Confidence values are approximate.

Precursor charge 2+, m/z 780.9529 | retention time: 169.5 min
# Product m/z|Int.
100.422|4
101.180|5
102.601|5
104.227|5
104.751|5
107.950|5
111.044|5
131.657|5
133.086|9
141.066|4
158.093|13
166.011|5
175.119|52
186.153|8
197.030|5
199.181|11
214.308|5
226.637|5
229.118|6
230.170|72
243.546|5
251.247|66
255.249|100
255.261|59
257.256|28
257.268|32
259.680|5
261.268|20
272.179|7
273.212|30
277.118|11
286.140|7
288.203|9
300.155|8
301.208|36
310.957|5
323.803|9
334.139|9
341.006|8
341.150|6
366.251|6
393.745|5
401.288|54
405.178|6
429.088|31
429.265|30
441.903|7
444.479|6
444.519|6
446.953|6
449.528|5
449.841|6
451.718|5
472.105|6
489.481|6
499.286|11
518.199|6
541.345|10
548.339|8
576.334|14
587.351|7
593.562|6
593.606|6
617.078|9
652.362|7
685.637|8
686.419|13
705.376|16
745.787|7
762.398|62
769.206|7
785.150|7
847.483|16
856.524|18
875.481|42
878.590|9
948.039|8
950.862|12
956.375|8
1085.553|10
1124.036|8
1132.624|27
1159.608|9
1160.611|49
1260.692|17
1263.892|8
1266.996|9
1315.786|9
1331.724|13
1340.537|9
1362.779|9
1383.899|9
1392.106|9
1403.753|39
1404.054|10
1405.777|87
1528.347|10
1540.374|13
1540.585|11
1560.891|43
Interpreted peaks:
mz,ion
175.119,y(1)
288.203,y(2)
401.288,y(3)
587.351,y(5)
686.419,y(6)
856.524,y(8)
1260.692,y(11)
301.208,b(1)
429.265,b(2)
576.334,b(3)
705.376,b(4)
762.398,b(5)
875.481,b(6)
1160.611,b(9)
158.093,y(1)-NH3
499.286,y(4)-NH3
273.212,a(1)
548.339,a(3)
847.483,a(6)
1132.624,a(9)
1560.891,precursor
286.140,int VAD
300.155,int EGI
334.139,int FEG
405.178,int QFE
230.170,intact tag
Sequences that fit: {"[TMT6plex]-AQFEGIVADLIR": "99%"}
Modified residues: a TMT 6/10/11-plex tag on the N-terminus
Formula: C68[13C]4H118N17[15N]O20
Theoretical neutral mass: 1559.8874 Da
Error: +2.4 ppm
Bond coverage: 10 of 11
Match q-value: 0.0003

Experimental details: Sample from Cyprinodon variegatus. The study asks how the synthetic estrogen ethinyl estradiol changes the liver proteome of adult male sheepshead minnow. Fish were exposed to 100 ng/L ethinyl estradiol or a DMSO solvent control for 7 days. Five pools per treatment, each of three fish, were labelled in one TMT10-plex set and split into 8 fractions. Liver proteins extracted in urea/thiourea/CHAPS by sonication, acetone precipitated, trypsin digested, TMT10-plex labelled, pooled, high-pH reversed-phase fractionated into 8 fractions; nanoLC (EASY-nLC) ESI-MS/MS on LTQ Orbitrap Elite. Experimental condition: run type: fraction series; material: liver; sex: male; TMT mix: 5 ethinyl estradiol 100 ng/L pools and 5 solvent control (DMSO) pools; time: 7 days exposure. The peptides come from proteins digested with trypsin. Acquired on LTQ Orbitrap Elite.